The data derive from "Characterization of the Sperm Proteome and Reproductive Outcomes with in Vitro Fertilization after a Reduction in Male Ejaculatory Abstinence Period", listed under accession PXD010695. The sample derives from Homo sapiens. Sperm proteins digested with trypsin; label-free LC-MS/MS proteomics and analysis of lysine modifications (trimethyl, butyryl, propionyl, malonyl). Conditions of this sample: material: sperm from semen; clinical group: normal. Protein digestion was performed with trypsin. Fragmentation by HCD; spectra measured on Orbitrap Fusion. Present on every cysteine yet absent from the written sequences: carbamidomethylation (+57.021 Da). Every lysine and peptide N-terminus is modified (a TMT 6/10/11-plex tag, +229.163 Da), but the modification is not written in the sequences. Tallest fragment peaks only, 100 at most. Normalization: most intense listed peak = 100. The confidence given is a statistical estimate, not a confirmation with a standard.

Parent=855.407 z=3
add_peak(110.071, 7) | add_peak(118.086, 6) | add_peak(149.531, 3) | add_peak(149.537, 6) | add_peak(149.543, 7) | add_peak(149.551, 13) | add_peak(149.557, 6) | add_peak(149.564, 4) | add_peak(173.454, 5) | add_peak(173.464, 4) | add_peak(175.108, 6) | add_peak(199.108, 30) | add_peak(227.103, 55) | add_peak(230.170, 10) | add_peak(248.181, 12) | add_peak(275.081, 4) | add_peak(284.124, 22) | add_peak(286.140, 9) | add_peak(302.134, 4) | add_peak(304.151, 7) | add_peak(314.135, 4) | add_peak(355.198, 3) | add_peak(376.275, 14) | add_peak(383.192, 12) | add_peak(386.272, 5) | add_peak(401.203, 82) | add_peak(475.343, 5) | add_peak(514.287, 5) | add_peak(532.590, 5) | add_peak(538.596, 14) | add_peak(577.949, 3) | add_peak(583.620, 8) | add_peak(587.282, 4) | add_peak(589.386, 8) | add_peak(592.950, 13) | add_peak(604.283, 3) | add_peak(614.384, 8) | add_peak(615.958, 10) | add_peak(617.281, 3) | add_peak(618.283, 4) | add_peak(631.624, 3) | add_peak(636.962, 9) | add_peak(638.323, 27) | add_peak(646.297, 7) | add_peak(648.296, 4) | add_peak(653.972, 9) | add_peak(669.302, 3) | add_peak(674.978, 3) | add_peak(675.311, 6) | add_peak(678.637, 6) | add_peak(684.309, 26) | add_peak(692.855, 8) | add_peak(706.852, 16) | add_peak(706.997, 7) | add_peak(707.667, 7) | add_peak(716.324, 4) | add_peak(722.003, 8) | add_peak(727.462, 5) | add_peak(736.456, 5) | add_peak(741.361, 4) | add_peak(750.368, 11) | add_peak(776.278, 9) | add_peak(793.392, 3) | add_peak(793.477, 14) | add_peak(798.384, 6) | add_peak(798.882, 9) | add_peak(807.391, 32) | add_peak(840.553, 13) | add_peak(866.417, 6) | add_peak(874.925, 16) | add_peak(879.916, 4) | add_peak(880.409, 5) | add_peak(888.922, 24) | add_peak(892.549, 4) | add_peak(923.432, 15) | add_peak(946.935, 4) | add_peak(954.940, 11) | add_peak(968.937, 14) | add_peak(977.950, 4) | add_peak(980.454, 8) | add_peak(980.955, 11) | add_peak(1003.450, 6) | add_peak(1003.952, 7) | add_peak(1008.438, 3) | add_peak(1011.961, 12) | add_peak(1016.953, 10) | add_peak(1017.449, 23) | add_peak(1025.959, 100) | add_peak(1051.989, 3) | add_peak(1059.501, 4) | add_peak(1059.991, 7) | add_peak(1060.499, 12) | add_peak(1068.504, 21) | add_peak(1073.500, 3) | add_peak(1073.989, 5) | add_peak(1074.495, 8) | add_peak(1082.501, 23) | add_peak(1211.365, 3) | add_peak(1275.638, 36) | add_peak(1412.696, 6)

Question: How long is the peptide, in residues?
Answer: It contains 19 residues.

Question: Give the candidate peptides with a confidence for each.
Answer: RVELICCDHSNYCNLPEGV (0.90)

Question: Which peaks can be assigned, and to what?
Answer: 118.09 = y1, 175.11 = y2, 304.15 = y3, 401.20 = y4, 514.29 = y5, 386.27 = b1, 614.38 = b3, 727.46 = b4, 840.55 = b5, 1275.64 = b8, 638.32 = b8++, 1412.70 = b9, 706.85 = b9++, 750.37 = b10++, 807.39 = b11++, 888.92 = b12++, 968.94 = b13++, 1025.96 = b14++, 1082.50 = b15++, 286.14 = y3-H2O, 383.19 = y4-H2O, 741.36 = b10-H2O++, 798.38 = b11-H2O++, 798.88 = b11-NH3++, 879.92 = b12-H2O++, 880.41 = b12-NH3++, 1016.95 = b14-H2O++, 1017.45 = b14-NH3++, 1073.50 = b15-H2O++, 1073.99 = b15-NH3++, 199.11 = internal-PE-CO, 227.10 = internal-PE, 275.08 = internal-CN, 284.12 = internal-PEG, 110.07 = immonium H, 230.17 = tag ion, 1074.50 = b15-NH3++ 13C

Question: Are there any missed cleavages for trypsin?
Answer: Yes; the enzyme missed 1, after R1.

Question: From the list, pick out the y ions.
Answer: y1, y2, y3, y4 and y5.